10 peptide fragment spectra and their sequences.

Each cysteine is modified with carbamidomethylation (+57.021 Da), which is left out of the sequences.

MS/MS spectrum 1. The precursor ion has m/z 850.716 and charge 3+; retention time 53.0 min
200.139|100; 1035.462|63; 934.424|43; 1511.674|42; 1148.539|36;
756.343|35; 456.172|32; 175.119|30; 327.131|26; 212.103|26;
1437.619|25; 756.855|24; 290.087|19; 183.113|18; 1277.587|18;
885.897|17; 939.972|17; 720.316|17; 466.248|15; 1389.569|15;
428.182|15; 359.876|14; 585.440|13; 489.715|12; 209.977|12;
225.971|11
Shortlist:
1. NIPNDEPGMAPHEIWSNESQER | highly likely, 90%
Intensity explained: 68%
Bonds covered: 7 of 21
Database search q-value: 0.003
Fragment matches: 175.119: y1; 1035.462: y8; 1148.539: y9; 1277.587: y10; 1511.674: y12; 756.343: y12++; 885.897: y15++; 934.424: y16++; 200.139: a2; 212.103: int. PN; 327.131: int. PND; 456.172: int. PNDE

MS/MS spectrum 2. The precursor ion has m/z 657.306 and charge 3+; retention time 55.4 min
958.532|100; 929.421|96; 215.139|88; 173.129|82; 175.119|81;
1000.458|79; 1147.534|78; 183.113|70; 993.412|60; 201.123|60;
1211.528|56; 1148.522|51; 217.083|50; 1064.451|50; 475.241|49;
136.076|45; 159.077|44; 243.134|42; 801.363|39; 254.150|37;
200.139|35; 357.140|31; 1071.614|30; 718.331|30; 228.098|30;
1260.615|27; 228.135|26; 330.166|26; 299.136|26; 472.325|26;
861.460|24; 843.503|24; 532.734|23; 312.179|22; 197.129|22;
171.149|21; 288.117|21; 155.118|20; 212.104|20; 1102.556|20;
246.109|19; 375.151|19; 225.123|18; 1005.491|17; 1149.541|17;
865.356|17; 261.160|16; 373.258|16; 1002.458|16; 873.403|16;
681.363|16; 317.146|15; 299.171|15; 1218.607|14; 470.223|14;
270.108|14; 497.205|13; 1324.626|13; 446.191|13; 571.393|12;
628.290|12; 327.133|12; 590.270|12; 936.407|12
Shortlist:
1. LSASASEIFAGAM(ox)QDYHR | almost certain, 99%
Intensity explained: 57%
Bonds covered: 12 of 17
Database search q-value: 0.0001
Fragment matches: 175.119: y1; 312.179: y2; 475.241: y3; 590.270: y4; 718.331: y5; 865.356: y6; 936.407: y7; 993.412: y8; 497.205: y8++; 1064.451: y9; 532.734: y9++; 1211.528: y10; 1324.626: y11; 201.123: b2; 801.363: y6-CH4SO; 929.421: y8-CH4SO; 1000.458: y9-CH4SO; 1147.534: y10-CH4SO; 1260.615: y11-CH4SO; 183.113: b2-H2O; 254.150: b3-H2O; 628.290: b7-H2O; 173.129: a2; 228.098: int. SAS-H2O; 246.109: int. SAS; 270.108: int. ASE-H2O; 288.117: int. ASE; 317.146: int. SASA; 330.166: int. SEI; 375.151: int. SASE; 136.076: immonium Y

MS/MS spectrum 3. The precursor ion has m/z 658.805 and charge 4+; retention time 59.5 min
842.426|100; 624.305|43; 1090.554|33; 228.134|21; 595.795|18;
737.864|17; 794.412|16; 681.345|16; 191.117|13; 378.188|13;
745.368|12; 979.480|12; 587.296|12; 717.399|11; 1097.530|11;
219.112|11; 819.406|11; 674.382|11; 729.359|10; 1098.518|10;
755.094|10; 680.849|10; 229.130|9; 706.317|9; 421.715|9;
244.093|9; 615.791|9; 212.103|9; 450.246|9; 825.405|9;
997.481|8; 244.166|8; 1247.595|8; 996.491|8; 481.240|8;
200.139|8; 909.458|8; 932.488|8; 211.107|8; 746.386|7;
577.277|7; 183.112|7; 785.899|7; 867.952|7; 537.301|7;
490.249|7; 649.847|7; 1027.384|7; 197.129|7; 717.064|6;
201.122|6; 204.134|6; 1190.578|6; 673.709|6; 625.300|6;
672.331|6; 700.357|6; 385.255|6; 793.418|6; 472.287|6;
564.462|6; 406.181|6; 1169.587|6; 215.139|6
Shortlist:
1. SGTNEDYMFLNLGPNHPSAHGAFR | highly likely, 90%
Intensity explained: 60%
Bonds covered: 11 of 23
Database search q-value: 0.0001
Fragment matches: 450.246: y4; 587.296: y5; 745.368: y7; 842.426: y8; 421.715: y8++; 979.480: y9; 490.249: y9++; 1190.578: y11; 595.795: y11++; 1247.595: y12; 624.305: y12++; 680.849: y13++; 737.864: y14++; 794.412: y15++; 867.952: y16++; 825.405: y8-NH3; 481.240: y9-H2O++; 615.791: y12-NH3++; 672.331: y13-NH3++; 729.359: y14-NH3++; 785.899: y15-NH3++; 1027.384: b9-H2O; 191.117: int. AF-CO; 200.139: int. LN-CO; 212.103: int. PN; 219.112: int. AF; 228.134: int. LN; 244.093: int. NE; 406.181: int. GPNH; 681.345: y13++ 13C

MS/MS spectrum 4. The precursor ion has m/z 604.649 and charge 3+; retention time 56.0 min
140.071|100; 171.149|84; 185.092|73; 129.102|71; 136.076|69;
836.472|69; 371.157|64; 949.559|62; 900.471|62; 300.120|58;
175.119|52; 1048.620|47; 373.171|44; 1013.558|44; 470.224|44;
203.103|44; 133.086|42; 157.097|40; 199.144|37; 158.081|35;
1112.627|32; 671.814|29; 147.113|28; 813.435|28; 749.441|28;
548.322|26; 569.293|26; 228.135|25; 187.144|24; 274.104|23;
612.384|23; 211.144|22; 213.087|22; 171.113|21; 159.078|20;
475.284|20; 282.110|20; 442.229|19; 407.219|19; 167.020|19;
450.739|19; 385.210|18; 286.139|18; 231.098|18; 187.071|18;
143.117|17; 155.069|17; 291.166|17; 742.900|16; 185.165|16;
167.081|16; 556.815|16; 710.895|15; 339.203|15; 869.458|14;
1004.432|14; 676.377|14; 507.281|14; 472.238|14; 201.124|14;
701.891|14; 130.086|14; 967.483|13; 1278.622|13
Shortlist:
1. ETPSDAVVISHQLM(ox)LR | almost certain, 99%
Intensity explained: 51%
Bonds covered: 9 of 15
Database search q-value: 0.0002
Fragment matches: 175.119: y1; 548.322: y4; 676.377: y5; 813.435: y6; 407.219: y6++; 900.471: y7; 450.739: y7++; 1013.558: y8; 507.281: y8++; 1112.627: y9; 556.815: y9++; 742.900: y13++; 231.098: b2; 612.384: y5-CH4SO; 749.441: y6-CH4SO; 836.472: y7-CH4SO; 442.229: y7-NH3++; 949.559: y8-CH4SO; 475.284: y8-CH4SO++; 1048.620: y9-CH4SO; 710.895: y13-CH4SO++; 213.087: b2-H2O; 203.103: a2; 274.104: int. SDA; 282.110: int. PSD-H2O; 286.139: int. TPS; 300.120: int. PSD; 371.157: int. PSDA; 373.171: int. SDAV; 385.210: int. DAVV; 470.224: int. PSDAV; 569.293: int. PSDAVV

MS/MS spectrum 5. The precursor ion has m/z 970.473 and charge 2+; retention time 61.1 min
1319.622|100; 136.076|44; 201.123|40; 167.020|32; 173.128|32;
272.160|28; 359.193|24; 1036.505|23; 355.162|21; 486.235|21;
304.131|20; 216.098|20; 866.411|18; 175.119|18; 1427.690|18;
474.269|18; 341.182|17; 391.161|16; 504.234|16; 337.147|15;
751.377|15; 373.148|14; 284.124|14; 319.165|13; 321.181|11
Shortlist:
1. SIASYVPADGIDNYAQGAK | highly likely, 90%
Intensity explained: 58%
Bonds covered: 7 of 18
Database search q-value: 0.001
Fragment matches: 474.269: y5; 751.377: y7; 1036.505: y10; 1319.622: y13; 201.123: b2; 272.160: b3; 359.193: b4; 341.182: b4-H2O; 173.128: a2; 284.124: int. PAD; 136.076: immonium Y

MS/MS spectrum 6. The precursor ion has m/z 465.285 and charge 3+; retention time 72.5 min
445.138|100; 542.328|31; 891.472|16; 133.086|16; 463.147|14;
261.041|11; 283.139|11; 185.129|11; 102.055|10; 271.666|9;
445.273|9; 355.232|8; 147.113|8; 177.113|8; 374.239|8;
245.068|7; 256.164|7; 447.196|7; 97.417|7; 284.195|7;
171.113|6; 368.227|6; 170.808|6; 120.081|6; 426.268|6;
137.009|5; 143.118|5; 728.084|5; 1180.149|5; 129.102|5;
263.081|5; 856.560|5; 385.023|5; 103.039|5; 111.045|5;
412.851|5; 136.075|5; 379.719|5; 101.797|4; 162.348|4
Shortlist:
1. VALALAELAPANLK | almost certain, 99%
Intensity explained: 31%
Bonds covered: 7 of 13
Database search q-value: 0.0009
Fragment matches: 147.113: y1; 374.239: y3; 445.273: y4; 542.328: y5; 271.666: y5++; 171.113: b2; 284.195: b3; 355.232: b4; 129.102: y1-H2O; 143.118: a2; 256.164: int. ALA; 283.139: int. PAN; 102.055: immonium E

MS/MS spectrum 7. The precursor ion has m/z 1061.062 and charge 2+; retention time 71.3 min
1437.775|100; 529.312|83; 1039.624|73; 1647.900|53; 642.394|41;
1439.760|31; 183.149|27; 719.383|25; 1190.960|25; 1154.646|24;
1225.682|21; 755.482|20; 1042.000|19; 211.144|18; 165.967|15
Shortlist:
1. SGLSEPLPDADGQVILPSAVR | highly likely, 90%
Intensity explained: 84%
Bonds covered: 8 of 20
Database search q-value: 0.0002
Fragment matches: 529.312: y5; 642.394: y6; 755.482: y7; 1039.624: y10; 1154.646: y11; 1225.682: y12; 1437.775: y14; 719.383: y14++; 1647.900: y16; 183.149: int. PL-CO; 211.144: int. PL

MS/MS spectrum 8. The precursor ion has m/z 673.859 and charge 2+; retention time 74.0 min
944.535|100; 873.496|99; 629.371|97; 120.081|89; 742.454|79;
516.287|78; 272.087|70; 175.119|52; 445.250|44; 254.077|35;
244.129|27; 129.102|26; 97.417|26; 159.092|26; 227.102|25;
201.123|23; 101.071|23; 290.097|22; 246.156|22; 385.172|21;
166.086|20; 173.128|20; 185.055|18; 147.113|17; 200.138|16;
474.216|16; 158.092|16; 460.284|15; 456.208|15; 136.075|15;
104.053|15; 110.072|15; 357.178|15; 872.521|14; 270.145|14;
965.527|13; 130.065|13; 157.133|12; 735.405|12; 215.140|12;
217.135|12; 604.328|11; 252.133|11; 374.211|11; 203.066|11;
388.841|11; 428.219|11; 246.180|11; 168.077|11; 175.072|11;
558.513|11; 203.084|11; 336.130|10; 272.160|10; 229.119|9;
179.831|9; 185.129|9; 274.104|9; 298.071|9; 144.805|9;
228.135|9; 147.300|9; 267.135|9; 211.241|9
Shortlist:
1. DSSLAMLLAAQAR | almost certain, 99%
Intensity explained: 60%
Bonds covered: 11 of 12
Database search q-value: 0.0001
Fragment matches: 175.119: y1; 246.156: y2; 374.211: y3; 445.250: y4; 516.287: y5; 629.371: y6; 742.454: y7; 873.496: y8; 944.535: y9; 203.066: b2; 290.097: b3; 474.216: b5; 158.092: y1-NH3; 428.219: y4-NH3; 185.055: b2-H2O; 272.087: b3-H2O; 385.172: b4-H2O; 456.208: b5-H2O; 175.072: a2; 157.133: int. LA-CO; 173.128: int. SL-CO; 185.129: int. LA; 201.123: int. SL; 203.084: int. AM; 272.160: int. SLA; 101.071: immonium Q; 104.053: immonium M

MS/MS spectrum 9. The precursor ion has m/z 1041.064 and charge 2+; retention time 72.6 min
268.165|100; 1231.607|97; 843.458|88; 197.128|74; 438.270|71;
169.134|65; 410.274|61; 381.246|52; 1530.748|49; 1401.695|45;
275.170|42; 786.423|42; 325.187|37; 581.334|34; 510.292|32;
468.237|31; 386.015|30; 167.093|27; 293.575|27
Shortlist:
1. GLPVAIEAVSATEGPTEAIAGK | highly likely, 90%
Intensity explained: 82%
Bonds covered: 8 of 21
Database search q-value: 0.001
Fragment matches: 275.170: y3; 786.423: y8; 843.458: y9; 1231.607: y13; 1401.695: y15; 1530.748: y16; 268.165: b3; 438.270: b5; 410.274: a5; 169.134: int. PV-CO; 197.128: int. PV; 381.246: int. LPVA; 510.292: int. PVAIE

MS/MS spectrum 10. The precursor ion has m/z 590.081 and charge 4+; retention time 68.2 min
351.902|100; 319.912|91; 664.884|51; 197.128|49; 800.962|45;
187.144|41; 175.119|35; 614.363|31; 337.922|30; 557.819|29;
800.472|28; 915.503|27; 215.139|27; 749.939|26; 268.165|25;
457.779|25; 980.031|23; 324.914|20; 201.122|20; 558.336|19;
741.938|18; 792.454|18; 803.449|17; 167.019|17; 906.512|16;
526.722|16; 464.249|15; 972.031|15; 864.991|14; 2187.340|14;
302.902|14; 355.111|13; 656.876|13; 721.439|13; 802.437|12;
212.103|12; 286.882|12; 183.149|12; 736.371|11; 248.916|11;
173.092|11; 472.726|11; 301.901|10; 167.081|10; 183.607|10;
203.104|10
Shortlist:
1. LTALETETGLTIAEIKDINRR | almost certain, 99%
Intensity explained: 43%
Bonds covered: 12 of 20
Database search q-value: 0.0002
Fragment matches: 175.119: y1; 457.779: y7++; 557.819: y9++; 614.363: y10++; 664.884: y11++; 721.439: y12++; 749.939: y13++; 800.472: y14++; 864.991: y15++; 915.503: y16++; 980.031: y17++; 215.139: b2; 906.512: y16-H2O++; 197.128: b2-H2O; 268.165: b3-H2O; 187.144: a2; 173.092: int. TA

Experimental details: Enzyme used for proteolysis: trypsin. Spectra were acquired by HCD fragmentation; the instrument was Q Exactive.